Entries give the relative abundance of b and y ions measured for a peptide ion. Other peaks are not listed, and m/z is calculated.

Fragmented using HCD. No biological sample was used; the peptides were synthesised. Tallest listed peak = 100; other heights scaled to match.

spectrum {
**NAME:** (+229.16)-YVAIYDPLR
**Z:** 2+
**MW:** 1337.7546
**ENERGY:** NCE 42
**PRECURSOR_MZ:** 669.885
         m/z    intensité  attribution
     175.119           48          y1+
     288.203            3          y2+
     385.256          100          y3+
     393.234           30          b1+
     492.302           18          b2+
     563.339           27          b3+
     676.423           11          b4+
     839.486            2          b5+
     847.467            1          y7+
     946.536            1          y8+
     954.513            9          b6+
}

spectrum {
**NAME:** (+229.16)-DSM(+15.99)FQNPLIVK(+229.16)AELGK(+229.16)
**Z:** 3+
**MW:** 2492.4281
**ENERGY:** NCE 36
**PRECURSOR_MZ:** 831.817
         m/z    intensité  attribution
     345.197           50          b1+
     376.276           46          y1+
     432.229           27          b2+
     433.297           63          y2+
     546.381           59          y3+
     552.363           49         y6++
     579.265           25          b3+
     601.897           58         y7++
     658.439           32         y8++
     675.424           50          y4+
     714.981            7         y9++
     726.333           12          b4+
     746.461          100          y5+
     763.508           95        y10++
     820.529           31        y11++
     854.392           22          b5+
     874.495           19        b11++
     884.558           16        y12++
     910.013            8        b12++
     958.093           24        y13++
     968.435           63          b6+
     974.534           20        b13++
    1031.076            7        b14++
    1059.587            7        b15++
    1075.126            9        y15++
    1103.719           61          y6+
    1178.571           14          b8+
    1202.787           70          y7+
    1291.655            7          b9+
    1315.871           36          y8+
    1390.724            7         b10+
    1428.955            6          y9+
    1526.008           21         y10+
    1640.051            5         y11+
}

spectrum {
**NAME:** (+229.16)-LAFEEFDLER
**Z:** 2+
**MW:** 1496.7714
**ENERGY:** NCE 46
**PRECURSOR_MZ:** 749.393
         m/z    intensité  attribution
     175.119          100          y1+
     304.162           11          y2+
     343.254           56          b1+
     414.291           51          b2+
     417.246           59          y3+
     532.273            5          y4+
     561.360           29          b3+
     679.341            9          y5+
     690.402           33          b4+
     808.384            6          y6+
     819.445           20          b5+
     937.426            2          y7+
     966.513            2          b6+
    1081.540            7          b7+
    1084.495            2          y8+
    1155.532            3          y9+
}

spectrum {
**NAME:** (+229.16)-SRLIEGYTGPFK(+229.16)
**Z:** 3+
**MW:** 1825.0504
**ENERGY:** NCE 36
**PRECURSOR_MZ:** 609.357
         m/z    intensité  attribution
     237.155           16         b2++
     262.176            2         y2++
     293.697            4         b3++
     310.702           76         y3++
     317.202            3          b1+
     339.213           17         y4++
     350.239            7         b4++
     376.276           77          y1+
     389.737            4         y5++
     414.761           40         b5++
     443.271           29         b6++
     471.268            1         y6++
     473.303            4          b2+
     523.344           78          y2+
     524.803           36         b7++
     575.327           38         b8++
     586.387            2          b3+
     603.838           53         b9++
     620.397           78          y3+
     652.364            8        b10++
     677.418          100          y4+
     699.471            5          b4+
     725.898            9        b11++
     755.435            2        y11++
     778.466           44          y5+
     828.514           16          b5+
     885.536           19          b6+
     941.529            5          y6+
     998.551           22          y7+
    1048.599           21          b7+
    1127.593            6          y8+
    1149.646           12          b8+
    1206.668           25          b9+
    1240.677            2          y9+
    1353.762            2         y10+
    1450.789            4         b11+
}